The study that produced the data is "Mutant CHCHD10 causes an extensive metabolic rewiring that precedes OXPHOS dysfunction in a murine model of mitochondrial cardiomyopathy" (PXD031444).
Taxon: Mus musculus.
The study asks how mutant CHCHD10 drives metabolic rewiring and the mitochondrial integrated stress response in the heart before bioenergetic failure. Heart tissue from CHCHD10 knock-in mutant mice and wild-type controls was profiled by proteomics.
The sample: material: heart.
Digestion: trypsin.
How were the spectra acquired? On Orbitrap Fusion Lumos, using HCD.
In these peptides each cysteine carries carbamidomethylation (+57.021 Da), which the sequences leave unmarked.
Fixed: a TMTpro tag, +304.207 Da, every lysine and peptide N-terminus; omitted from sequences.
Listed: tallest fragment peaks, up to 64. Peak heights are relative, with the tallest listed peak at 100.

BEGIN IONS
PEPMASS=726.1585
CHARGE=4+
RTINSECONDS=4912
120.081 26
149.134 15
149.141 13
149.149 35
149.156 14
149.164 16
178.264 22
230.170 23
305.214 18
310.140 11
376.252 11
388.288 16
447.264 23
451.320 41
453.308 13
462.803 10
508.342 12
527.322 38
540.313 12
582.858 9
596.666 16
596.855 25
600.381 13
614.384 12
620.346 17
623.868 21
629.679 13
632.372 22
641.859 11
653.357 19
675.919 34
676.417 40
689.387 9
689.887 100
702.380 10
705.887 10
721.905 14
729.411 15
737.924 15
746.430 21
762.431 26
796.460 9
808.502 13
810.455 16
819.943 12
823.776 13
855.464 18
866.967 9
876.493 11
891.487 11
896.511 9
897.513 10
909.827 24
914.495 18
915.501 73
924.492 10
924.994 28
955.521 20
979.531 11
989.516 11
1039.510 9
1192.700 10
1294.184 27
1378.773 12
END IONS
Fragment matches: 451.320 is y1 +K, 462.803 is y5^2+, 527.322 is y6^2+ +E, 641.859 is y8^2+ +ND, 705.887 is y9^2+ +Q, 762.431 is y10^2+ +L, 819.943 is y11^2+ +D, 855.464 is y12^2+ +A, 955.521 is y14^2+ +SL, 447.264 is b5^2+, 540.313 is b7^2+ +VS, 1192.700 is b8 +L, 596.855 is b8^2+, 632.372 is b9^2+ +A, 1378.773 is b10 +D, 689.887 is b10^2+, 746.430 is b11^2+ +L, 810.455 is b12^2+ +Q, 924.994 is b14^2+ +ND, 989.516 is b15^2+ +E, 808.502 is y4-NH3, 600.381 is b3-NH3, 876.493 is b5-NH3, 737.924 is b11-NH3^2+, 721.905 is prec-NH3^4+, 120.081 is imm. F, 305.214 is tag ion
Leading candidate: GRVFEVSLADLQNDEVAFRK [confident, 99%]
Chemical formula: C117[13C]14H211N31[15N]4O38; Theoretical neutral mass: 2900.6005 Da; Bonds covered: 11 of 19; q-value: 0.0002